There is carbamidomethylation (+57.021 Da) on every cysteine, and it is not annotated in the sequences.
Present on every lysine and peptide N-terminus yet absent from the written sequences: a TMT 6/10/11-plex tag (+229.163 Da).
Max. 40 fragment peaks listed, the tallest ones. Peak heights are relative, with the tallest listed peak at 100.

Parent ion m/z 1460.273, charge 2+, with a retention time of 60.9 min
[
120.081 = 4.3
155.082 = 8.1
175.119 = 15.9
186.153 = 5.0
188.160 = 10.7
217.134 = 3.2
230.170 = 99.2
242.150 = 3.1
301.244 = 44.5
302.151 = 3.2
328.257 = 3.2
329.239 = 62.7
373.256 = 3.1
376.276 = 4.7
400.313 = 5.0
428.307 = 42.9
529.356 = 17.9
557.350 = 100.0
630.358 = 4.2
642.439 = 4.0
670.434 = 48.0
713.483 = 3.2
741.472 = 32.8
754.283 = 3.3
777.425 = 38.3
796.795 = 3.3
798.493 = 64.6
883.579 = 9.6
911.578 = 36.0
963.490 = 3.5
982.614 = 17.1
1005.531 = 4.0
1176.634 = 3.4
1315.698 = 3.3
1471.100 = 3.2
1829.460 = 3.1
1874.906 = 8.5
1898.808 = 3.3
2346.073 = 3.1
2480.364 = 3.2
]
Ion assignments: 120.081 -> F immonium, 155.082 -> internal PG, 175.119 -> y1, 230.170 -> whole tag, 242.150 -> internal LAG, 301.244 -> a1, 302.151 -> internal GPF, 329.239 -> b1, 373.256 -> y3, 400.313 -> a2, 428.307 -> b2, 529.356 -> a3, 557.350 -> b3, 630.358 -> y6, 642.439 -> a4, 670.434 -> b4, 741.472 -> b5, 777.425 -> y7, 798.493 -> b6, 883.579 -> a7, 911.578 -> b7, 963.490 -> y9, 982.614 -> b8, 1315.698 -> y13-CH4SO
Leading candidate: VVELAGLAPGPFCGM[+15.9949]VLADFGAEVVR
Assignment confidence: high, 98%
Modified residues: oxidation on M15
Cleavages seen: 13 of 25
From protein: Alpha-methylacyl-CoA racemase (Amacr, O09174)
Order taken from the database: P9-L17, A18-D19, G21-E23

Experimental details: Material from Mus musculus was analysed. Sample conditions: strain: C57BL/6 background; material: tibialis anterior muscle; health: mixed: healthy and Duchenne muscular dystrophy models; multiplexed genotypes: wild type, mdx, mdx52 (3 mice each); fraction: IEF fraction 24. Peptides were produced with trypsin as the protease. Spectra were recorded on Q Exactive using HCD fragmentation.